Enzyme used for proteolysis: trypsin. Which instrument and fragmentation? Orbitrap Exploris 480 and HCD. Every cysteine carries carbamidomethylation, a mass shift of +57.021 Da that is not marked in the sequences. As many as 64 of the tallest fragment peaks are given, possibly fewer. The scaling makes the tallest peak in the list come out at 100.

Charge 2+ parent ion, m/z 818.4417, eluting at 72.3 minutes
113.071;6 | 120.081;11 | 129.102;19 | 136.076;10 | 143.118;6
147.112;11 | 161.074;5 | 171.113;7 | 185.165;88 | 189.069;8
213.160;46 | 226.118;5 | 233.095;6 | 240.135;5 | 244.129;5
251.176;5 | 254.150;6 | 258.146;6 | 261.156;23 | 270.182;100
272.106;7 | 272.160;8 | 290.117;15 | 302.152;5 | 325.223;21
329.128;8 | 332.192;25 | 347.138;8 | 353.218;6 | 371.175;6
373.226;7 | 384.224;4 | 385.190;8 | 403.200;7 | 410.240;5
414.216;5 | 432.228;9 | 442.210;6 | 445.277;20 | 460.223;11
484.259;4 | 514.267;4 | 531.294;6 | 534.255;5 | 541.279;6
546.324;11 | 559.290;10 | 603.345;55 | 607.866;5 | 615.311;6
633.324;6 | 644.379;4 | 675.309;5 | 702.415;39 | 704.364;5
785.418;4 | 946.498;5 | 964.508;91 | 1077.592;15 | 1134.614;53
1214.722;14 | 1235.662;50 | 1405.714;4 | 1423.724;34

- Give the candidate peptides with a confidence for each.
  VLGMTGIFDVGTLANK
Chance of being right: 99%

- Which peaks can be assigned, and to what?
  270.182: b3, 964.508: y9, 185.165: a2, 603.345: y6, 1134.614: y11, 1235.662: y12, 213.160: b2, 702.415: y7, 1423.724: y14, 332.192: y3, 261.156: y2, 445.277: y4, 129.102: y1-H2O, 1077.592: y10, 290.117: internal GMT, 546.324: y5, 120.081: immonium F, 147.112: y1, 559.290: b6, 189.069: internal GM, 347.138: internal GMTG, 272.160: internal TGI, 272.106: internal GMT-H2O, 403.200: internal LGMT, 171.113: internal LG, 143.118: internal LG-CO, 233.095: internal MT, 254.150: internal TGI-H2O, 258.146: internal VGT, 531.294: a6, 541.279: b6-H2O, 244.129: y2-NH3, 161.074: internal GM-CO, 240.135: internal VGT-H2O, 302.152: internal LGM, 946.498: y9-H2O, 484.259: b5-H2O, 1405.714: y14-H2O

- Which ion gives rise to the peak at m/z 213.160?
  Peak at m/z 213.160, assigned b2: the first 2 residues (VL), charge 1+.

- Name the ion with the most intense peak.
  mz=270.182; ion=b3; description=the first 3 residues (VLG), charge 1+